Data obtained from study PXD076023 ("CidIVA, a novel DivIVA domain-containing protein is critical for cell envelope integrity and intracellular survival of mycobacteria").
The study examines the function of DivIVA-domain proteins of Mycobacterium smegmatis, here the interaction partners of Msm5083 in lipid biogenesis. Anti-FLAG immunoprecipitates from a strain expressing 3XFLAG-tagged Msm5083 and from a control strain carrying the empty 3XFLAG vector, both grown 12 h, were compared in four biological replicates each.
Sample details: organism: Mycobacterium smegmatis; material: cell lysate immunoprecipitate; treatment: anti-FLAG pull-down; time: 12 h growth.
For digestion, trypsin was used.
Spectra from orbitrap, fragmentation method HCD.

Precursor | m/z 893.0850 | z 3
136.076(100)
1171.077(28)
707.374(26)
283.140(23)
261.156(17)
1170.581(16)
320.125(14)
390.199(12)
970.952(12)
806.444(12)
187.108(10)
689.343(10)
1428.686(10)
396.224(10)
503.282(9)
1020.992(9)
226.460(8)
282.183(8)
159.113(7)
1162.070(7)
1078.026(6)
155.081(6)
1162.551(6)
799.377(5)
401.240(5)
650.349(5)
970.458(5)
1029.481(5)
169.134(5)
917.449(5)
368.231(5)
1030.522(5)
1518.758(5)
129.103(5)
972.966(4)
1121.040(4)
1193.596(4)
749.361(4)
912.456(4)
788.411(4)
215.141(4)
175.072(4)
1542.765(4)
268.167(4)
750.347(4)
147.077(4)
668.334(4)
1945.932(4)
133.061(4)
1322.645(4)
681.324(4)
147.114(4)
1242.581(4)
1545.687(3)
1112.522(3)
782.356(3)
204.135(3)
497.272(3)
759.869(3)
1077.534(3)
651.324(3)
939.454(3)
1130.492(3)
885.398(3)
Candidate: SSC(+57.02)KSSYPGQITGNMIC(+57.02)VGFLEGGK, highly likely
Mods: carbamidomethylation on C3 and carbamidomethylation on C17
Calculated mass: 2676.2346 Da
Share of listed intensity explained: 50%
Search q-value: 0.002
Measured neutral mass: 2676.233 Da
Specificity: one end was not made by the enzyme
Residues the ladder does not order: C3-S6, P8-C17
Peak annotations: 136.076 (immonium Y); 707.374 (y7); 283.140 (internal PGQ); 261.156 (y3); 390.199 (y4); 806.444 (y8); 187.108 (y2-NH3); 396.224 (internal PGQI); 503.282 (y5); 1020.992 (y19²⁺); 155.081 (internal PG); 650.349 (y6); 129.103 (y1-H2O); 215.141 (internal IT); 175.072 (b2); 147.077 (a2); 147.114 (y1); 204.135 (y2); 497.272 (internal PGQIT); 939.454 (y18²⁺)